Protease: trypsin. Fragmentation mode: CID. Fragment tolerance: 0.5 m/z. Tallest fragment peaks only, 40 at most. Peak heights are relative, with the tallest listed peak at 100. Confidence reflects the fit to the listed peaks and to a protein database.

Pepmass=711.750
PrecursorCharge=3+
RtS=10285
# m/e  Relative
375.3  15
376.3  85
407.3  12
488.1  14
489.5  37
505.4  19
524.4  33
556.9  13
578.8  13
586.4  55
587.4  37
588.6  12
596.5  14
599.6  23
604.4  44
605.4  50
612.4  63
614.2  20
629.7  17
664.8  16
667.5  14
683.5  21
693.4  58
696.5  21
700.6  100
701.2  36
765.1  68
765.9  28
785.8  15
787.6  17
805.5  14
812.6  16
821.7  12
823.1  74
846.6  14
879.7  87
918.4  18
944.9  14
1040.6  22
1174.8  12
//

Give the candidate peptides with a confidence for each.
{"TATFAISILQQIELDLK[TMT6plex]": "99%"}

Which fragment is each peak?
y1: 376.3
y2: 489.5
y3-H2O: 586.4
y8-H2O++: 599.6
y3: 604.4
b6: 605.4
y9++: 664.8
y11++: 765.1
b8: 805.5
y12-H2O++: 812.6
y12++: 821.7
b15++: 823.1
y5: 846.6
b16++: 879.7
b9: 918.4
b11: 1174.8